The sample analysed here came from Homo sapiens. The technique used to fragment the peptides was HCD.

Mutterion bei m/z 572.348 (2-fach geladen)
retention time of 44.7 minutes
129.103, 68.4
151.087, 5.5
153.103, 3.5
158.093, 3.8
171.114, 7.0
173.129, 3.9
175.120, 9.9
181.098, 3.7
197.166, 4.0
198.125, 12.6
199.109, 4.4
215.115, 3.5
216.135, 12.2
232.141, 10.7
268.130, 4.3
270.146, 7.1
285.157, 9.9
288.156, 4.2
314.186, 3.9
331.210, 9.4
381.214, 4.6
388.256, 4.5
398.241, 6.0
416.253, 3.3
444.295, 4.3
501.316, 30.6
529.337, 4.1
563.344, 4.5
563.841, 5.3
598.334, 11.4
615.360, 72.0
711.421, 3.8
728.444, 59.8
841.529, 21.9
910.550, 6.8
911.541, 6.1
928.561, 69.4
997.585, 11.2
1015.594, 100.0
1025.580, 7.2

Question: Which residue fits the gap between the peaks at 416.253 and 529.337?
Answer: Subtraction gives 113.084, which matches the residue mass of leucine or isoleucine (L/I) (113.084).

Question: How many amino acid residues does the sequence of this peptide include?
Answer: It contains 11 residues.

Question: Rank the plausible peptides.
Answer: KSSLINGLVGR
Confidence: 99%

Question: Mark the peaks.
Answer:
| m/z | ion |
|---|---|
| 1015.59 | y10 |
| 615.36 | y6 |
| 928.56 | y9 |
| 728.44 | y7 |
| 501.32 | y5 |
| 841.53 | y8 |
| 198.13 | b2-H2O |
| 216.14 | b2 |
| 598.33 | y6-NH3 |
| 997.59 | y10-H2O |
| 232.14 | y2 |
| 285.16 | b3-H2O |
| 175.12 | y1 |
| 331.21 | y3 |
| 270.15 | SSL-H2O internal |
| 171.11 | GL internal |
| 910.55 | y9-H2O |
| 911.54 | y9-NH3 |
| 398.24 | b4-H2O |
| 563.84 | precursor-NH3++ |
| 563.34 | precursor-H2O++ |
| 388.26 | a4 |
| 199.11 | b2-NH3 |
| 444.30 | y4 |
| 288.16 | SSL internal |
| 529.34 | b5 |
| 314.19 | y3-NH3 |
| 158.09 | y1-NH3 |
| 711.42 | y7-NH3 |
| 215.12 | y2-NH3 |
| 416.25 | b4 |

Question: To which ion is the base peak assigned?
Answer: m/z: 1015.594 | Ion: y10 | Description: the last 10 residues (SSLINGLVGR), charge 1+

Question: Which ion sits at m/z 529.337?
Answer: m/z 529.337 represents b5, namely the first 5 residues (KSSLI), charge 1+.

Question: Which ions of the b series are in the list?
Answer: b2, b4 and b5.

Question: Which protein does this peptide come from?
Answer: Guanine nucleotide-binding protein-like 1 (GNL1, P36915), residues 373 to 383.